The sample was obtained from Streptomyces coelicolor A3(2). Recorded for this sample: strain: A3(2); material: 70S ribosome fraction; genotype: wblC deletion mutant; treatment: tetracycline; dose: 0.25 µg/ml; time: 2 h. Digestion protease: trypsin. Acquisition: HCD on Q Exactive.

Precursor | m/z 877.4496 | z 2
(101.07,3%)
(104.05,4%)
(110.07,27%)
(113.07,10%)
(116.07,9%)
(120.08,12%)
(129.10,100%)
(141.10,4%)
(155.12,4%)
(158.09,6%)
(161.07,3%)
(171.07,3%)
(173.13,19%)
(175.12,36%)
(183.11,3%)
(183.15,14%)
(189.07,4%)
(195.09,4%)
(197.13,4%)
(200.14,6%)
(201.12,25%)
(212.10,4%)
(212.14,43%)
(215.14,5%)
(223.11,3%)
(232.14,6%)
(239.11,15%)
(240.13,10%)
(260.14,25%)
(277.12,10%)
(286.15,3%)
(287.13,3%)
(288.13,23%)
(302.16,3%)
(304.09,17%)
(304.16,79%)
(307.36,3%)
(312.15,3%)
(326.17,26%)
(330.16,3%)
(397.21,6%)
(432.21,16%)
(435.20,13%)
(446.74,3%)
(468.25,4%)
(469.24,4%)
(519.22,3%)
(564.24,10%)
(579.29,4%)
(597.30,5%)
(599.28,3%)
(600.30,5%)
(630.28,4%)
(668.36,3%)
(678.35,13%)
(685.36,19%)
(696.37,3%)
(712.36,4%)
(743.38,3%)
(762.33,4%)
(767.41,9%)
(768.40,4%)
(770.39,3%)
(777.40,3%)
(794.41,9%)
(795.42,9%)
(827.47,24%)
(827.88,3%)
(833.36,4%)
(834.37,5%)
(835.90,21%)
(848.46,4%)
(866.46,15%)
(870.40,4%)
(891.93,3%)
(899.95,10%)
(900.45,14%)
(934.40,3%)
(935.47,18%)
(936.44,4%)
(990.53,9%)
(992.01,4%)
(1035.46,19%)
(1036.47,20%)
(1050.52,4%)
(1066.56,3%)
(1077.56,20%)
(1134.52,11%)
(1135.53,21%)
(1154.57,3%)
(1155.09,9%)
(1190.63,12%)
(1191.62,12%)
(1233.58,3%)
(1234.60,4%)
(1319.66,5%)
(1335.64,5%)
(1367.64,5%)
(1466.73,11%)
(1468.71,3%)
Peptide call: [+57.0215]-VMFELSYPNEKIAR
Conf.: 0.50
Other candidates: VM[+57.0215]FELSYPNEKIAR [0.20]; other [0.30]
Measured neutral mass: 1752.885 Da
Ions assigned under the best match: 175.12 [y1]; 827.47 [y7]; 990.53 [y8]; 1077.56 [y9]; 288.13 [b2]; 435.20 [b3]; 564.24 [b4]; 158.09 [y1-NH3]; 129.10 [a1]; 260.14 [a2]; 312.15 [int(ELS-H2O)]; 330.16 [int(ELS)]; 469.24 [int(PNEK)]; 104.05 [immonium M]; 120.08 [immonium F]